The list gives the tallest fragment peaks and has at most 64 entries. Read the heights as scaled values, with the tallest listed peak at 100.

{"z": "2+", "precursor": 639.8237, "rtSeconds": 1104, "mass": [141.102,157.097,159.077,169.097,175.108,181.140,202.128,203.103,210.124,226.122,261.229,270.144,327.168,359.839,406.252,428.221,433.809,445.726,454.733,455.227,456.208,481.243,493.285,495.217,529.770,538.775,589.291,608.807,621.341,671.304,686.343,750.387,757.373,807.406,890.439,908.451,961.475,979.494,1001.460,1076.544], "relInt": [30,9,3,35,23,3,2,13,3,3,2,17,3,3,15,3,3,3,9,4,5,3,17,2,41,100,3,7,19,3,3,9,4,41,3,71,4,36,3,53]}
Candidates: {"TTPATGEQSPGAR[Label:13C(6)]": "99%"}
Monoisotopic mass: 1277.6307 Da
Mass error: +1.7 ppm
Share of listed intensity explained: 91%
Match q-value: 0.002
Source protein: NEDD4-like E3 ubiquitin-protein ligase WWP2 (WWP2, O00308)
Residues: 203-215
Organism: Homo sapiens
Observed mass: 1277.633 Da
Assignments: 141.102 (internal PA-CO) | 159.077 (internal TG) | 169.097 (internal PA) | 175.108 (a2) | 181.140 (y1) | 203.103 (b2) | 270.144 (internal TPA) | 327.168 (internal PATG) | 406.252 (y4) | 445.726 (y9-H2O 2+) | 454.733 (y9 2+) | 456.208 (internal PATGE) | 481.243 (y10-H2O 2+) | 493.285 (y5) | 529.770 (y11-H2O 2+) | 538.775 (y11 2+) | 621.341 (y6) | 750.387 (y7) | 807.406 (y8) | 890.439 (y9-H2O) | 908.451 (y9) | 961.475 (y10-H2O) | 979.494 (y10) | 1076.544 (y11)

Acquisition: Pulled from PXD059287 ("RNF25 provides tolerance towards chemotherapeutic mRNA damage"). Organism of origin: Homo sapiens. The sample: strain: HAP1; material: cells; dose: 5 µM; time: 4 hours; extract: diGly (ubiquitin remnant) peptide enrichment. The proteins were cleaved with trypsin. How were the spectra acquired? On Q Exactive Plus, using HCD.